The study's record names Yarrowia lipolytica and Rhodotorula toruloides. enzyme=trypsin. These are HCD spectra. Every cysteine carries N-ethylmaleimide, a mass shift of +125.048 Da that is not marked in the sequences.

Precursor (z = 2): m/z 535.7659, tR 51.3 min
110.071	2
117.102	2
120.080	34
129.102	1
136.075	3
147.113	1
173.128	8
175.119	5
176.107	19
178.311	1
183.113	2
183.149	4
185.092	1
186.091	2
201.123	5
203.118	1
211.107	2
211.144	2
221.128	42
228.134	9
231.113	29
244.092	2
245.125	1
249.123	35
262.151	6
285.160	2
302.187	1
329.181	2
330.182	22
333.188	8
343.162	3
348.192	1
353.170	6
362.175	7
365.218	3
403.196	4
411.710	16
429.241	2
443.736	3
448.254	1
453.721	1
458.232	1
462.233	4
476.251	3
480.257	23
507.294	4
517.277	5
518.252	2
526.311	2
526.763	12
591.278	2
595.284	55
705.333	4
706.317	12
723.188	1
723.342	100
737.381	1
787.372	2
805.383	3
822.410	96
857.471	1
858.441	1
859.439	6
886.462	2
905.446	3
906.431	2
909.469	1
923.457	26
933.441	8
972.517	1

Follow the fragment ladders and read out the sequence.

From precursor m/z 535.7659 and charge 2+, the neutral mass comes to 1069.517 Da.

y ions, from the C-terminus, starting at water plus a proton (19.018):
y1 175.119: +156.101 = R
y2 262.151: +87.032 = S
y3 333.188: +71.037 = A
y4 480.257: +147.069 = F
y5 595.284: +115.027 = D
y6 723.342: +128.058 = Q
y7 822.410: +99.068 = V
y8 923.457: +101.047 = T
MH+ exceeds the last y ion by 147.07, corresponding to F

With a proton (1.007) as the starting point, the b ladder from the N-terminus reads:
b2 249.123: +248.116 = tentatively F + T, order unknown
b3 348.192: +99.069 = V
b4 476.251: +128.059 = Q
b5 591.278: +115.027 = D

The matching peptide is FTVQDFASR; 1069.519 Da is its calculated mass.

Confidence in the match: 99%
Assigned peaks: F immonium = 120.080, int(TV-CO) = 173.128, y1 = 175.119, int(TV-H2O) = 183.113, int(TV) = 201.123, a2 = 221.128, int(VQ) = 228.134, b2-H2O = 231.113, int(QD) = 244.092, y2-NH3 = 245.125, b2 = 249.123, y2 = 262.151, int(TVQ) = 329.181, b3-H2O = 330.182, y3 = 333.188, int(VQD) = 343.162, b3 = 348.192, y6-H2O²⁺ = 353.170, y6²⁺ = 362.175, y7-NH3²⁺ = 403.196, y7²⁺ = 411.710, a4 = 448.254, y8-NH3²⁺ = 453.721, y8²⁺ = 462.233, b4 = 476.251, y4 = 480.257, prec-H2O²⁺ = 526.763, b5 = 591.278, y5 = 595.284, y6-H2O = 705.333, y6-NH3 = 706.317, y6 = 723.342, y7-NH3 = 805.383, y7 = 822.410, y8-H2O = 905.446, y8-NH3 = 906.431, y8 = 923.457